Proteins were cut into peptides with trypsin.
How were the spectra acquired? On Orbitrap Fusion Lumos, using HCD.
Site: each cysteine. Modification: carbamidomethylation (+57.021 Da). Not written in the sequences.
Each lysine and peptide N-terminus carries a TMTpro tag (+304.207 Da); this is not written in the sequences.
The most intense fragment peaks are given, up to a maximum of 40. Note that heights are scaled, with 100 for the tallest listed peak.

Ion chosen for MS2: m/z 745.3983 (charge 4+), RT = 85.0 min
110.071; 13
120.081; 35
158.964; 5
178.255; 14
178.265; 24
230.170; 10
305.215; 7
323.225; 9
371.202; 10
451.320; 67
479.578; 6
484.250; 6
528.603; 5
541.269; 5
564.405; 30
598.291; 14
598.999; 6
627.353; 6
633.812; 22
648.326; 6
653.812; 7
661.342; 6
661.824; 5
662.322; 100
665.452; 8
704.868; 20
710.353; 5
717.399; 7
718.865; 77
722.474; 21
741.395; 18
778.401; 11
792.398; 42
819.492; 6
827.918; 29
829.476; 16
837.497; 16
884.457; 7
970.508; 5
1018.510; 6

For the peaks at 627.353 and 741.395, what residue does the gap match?
The separation is 114.042, consistent with asparagine (N) at residue mass 114.043.

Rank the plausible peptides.
QGHNPEGGNAGLFALCTLDGTLK
Reliability: firm, 99%

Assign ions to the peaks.
  110.07 imm H
  120.08 imm F
  305.22 whole tag
  371.20 b4++
  451.32 y1
  484.25 b6++
  541.27 b8++
  564.41 y2
  598.29 b9++
  627.35 b3
  633.81 b10++
  653.81 b11-NH3++
  662.32 b11++
  665.45 y3
  710.35 b12-NH3++
  718.87 b12++
  722.47 y4
  741.40 b4
  792.40 b13++
  819.49 y5-H2O
  827.92 b14++
  837.50 y5
  884.46 b15++

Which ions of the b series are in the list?
b3, b4, b6, b8, b9, b10, b11, b12, b13, b14 and b15.

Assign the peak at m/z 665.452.
The signal at m/z 665.452 corresponds to y3, namely the last 3 residues (TLK), charge 1+.

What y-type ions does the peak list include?
y1, y2, y3, y4 and y5.

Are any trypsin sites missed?
The peptide contains none.